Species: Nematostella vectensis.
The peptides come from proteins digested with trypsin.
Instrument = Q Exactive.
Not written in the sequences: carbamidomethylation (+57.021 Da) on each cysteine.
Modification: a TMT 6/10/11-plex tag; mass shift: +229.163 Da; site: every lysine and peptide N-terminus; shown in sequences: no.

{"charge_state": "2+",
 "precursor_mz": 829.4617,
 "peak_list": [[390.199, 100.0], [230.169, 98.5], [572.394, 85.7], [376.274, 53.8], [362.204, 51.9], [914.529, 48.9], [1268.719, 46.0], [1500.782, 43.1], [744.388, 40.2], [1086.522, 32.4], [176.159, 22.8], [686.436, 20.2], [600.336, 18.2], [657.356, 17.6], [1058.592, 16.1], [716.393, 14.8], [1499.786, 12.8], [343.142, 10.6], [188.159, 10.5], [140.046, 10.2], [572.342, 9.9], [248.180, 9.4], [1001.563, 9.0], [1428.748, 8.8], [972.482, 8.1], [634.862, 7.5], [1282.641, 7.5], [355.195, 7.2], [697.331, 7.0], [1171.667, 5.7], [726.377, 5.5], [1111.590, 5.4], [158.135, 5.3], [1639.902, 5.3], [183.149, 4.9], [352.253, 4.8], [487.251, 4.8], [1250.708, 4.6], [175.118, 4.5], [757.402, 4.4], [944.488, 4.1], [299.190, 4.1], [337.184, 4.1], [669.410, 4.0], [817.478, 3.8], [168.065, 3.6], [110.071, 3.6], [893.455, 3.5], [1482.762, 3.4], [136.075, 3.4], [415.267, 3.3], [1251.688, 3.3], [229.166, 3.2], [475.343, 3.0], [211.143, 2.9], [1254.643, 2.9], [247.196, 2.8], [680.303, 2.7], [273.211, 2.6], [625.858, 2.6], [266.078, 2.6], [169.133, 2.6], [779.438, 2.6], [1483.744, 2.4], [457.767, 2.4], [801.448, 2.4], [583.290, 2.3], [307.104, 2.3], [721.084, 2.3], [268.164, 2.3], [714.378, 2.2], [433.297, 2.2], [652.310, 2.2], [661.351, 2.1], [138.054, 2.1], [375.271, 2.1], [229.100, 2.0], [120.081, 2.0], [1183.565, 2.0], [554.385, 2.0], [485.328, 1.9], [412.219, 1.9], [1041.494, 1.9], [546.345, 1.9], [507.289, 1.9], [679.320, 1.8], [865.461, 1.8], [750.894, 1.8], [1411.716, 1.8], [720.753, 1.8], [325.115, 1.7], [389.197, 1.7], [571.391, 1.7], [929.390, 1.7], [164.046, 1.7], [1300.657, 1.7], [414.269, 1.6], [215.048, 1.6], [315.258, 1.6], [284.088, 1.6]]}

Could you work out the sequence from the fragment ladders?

Precursor record: m/z 829.4617 | charge 2+ | neutral mass 1656.909 Da.

y-ion series, C-terminus onward, starting at 19.018 (water plus a proton):
y1 376.274: +357.256 = K(+229.16)
y2 475.343: +99.069 = V
y3 572.394: +97.051 = P
y4 686.436: +114.042 = N
y5 817.478: +131.042 = M
y6 914.529: +97.051 = P
y7 1001.563: +87.034 = S
y8 1058.592: +57.029 = G
y9 1171.667: +113.075 = L/I
y10 1268.719: +97.052 = P
From the last y ion to the intact peptide (MH+): 389.20 = C(+57.02) with the terminal +229.16

The b ladder begins at 1.007 (a proton) and is read from the N-terminus:
b1 390.199: +389.192 = C(+57.02) with the terminal +229.16
b2 487.251: +97.052 = P
b3 600.336: +113.085 = L/I
b4 657.356: +57.020 = G
b5 744.388: +87.032 = S
b7 972.482: +228.094 = a gap that could be D + L/I, or E + V, or M + P, or N + N
b8 1086.522: +114.040 = N
b9 1183.565: +97.043 = P
b10 1282.641: +99.076 = V
Taking water and the last b ion from MH+ leaves 357.26 = K(+229.16)

The matching sequence is CPLGSPMNPVK, which has a calculated mass of 1656.910 Da. The steps do not tell L from I, so the letters chosen there are not shown by the ladders.

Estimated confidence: firm, 99%
Peak annotations: 376.274: y1 +K, 475.343: y2 +V, 572.394: y3 +P, 686.436: y4 +N, 817.478: y5 +M, 914.529: y6 +P, 457.767: y6^2, 1001.563: y7 +S, 1058.592: y8 +G, 1171.667: y9 +L, 1268.719: y10 +P, 634.862: y10^2, 390.199: b1 +C, 487.251: b2 +P, 600.336: b3 +L, 657.356: b4 +G, 744.388: b5 +S, 972.482: b7 +PM, 1086.522: b8 +N, 1183.565: b9 +P, 1282.641: b10 +V, 554.385: y3-18, 669.410: y4-17, 1250.708: y10-18, 1251.688: y10-17, 625.858: y10-18^2, 726.377: b5-18, 362.204: a1, 572.342: a3, 716.393: a5, 944.488: a7, 1254.643: a10, 183.149: int. PL-28, 211.143: int. PL, 229.100: int. PM, 268.164: int. PLG, 343.142: int. PMN, 355.195: int. PLGS, 583.290: int. PLGSPM, 230.169: whole tag